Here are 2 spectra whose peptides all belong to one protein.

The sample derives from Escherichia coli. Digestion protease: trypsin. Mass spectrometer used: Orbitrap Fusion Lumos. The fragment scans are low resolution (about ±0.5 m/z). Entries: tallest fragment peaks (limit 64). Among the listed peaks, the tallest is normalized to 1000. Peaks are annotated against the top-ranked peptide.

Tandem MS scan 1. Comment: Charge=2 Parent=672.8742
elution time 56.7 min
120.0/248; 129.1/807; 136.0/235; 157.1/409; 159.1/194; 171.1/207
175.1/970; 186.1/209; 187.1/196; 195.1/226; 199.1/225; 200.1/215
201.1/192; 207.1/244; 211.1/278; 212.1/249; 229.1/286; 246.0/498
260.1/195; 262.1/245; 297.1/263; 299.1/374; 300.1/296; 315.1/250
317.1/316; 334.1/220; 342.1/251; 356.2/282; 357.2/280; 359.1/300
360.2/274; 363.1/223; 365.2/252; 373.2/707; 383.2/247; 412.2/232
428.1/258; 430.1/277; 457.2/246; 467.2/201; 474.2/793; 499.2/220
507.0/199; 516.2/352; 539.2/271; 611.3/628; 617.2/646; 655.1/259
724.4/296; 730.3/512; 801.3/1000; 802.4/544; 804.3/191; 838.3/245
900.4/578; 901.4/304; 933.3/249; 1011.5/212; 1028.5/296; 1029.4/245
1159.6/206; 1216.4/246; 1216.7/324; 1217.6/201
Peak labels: y1-H2O at 157.1; y1 at 175.1; b2 at 186.1; b3 at 317.1; b4-NH3 at 428.1; a5 at 516.2; y6 at 617.2; y7 at 730.3; y8 at 801.3; y8 13C at 802.4; y9 at 900.4; y9 13C at 901.4; y10-NH3 at 1011.5; y10 at 1028.5; y10 13C at 1029.4; y11 at 1159.6; y12 at 1216.7; y12 13C at 1217.6
ID: KGMQVALGTNAVR
ID confidence: firm, 98%
Not ruled out: n/a

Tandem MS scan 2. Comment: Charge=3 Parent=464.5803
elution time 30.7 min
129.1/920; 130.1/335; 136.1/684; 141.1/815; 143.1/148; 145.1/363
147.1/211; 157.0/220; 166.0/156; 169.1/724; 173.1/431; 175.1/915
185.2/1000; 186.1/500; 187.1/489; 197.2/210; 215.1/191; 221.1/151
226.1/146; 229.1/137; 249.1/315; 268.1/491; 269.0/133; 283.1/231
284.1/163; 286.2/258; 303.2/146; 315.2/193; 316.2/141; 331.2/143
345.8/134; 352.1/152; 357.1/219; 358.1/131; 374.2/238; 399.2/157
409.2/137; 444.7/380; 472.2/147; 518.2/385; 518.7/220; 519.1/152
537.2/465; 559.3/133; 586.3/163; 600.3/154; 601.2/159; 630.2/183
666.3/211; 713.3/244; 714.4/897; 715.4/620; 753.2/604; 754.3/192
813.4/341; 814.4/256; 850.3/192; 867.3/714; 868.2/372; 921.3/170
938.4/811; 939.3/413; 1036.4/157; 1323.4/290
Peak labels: imm Y at 136.1; a2 at 145.1; y1-H2O at 157.0; b2 at 173.1; y1 at 175.1; b3-H2O at 268.1; b3 at 286.2; y2 at 303.2; y9³⁺ at 345.8; b4 at 357.1; y3 at 374.2; y9²⁺ at 518.2; y4 at 537.2; b12-H2O²⁺ at 600.3; y11-H2O²⁺ or b12-NH3²⁺ at 601.2; y5 at 666.3; y6 at 753.2; y6 13C at 754.3; y7-NH3 at 850.3; y7 at 867.3; y7 13C at 868.2; y8 at 938.4; y8 13C at 939.3
ID: ATIAPANSEYAKR
ID confidence: firm, 99%
Not ruled out: n/a

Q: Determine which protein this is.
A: Metalloprotease LoiP (loiP, P25894).

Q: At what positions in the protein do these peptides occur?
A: ATIAPANSEYAKR (60-72), KGMQVALGTNAVR (142-154).

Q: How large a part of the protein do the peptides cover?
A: The protein has 252 residues and they cover 26 of them (10%).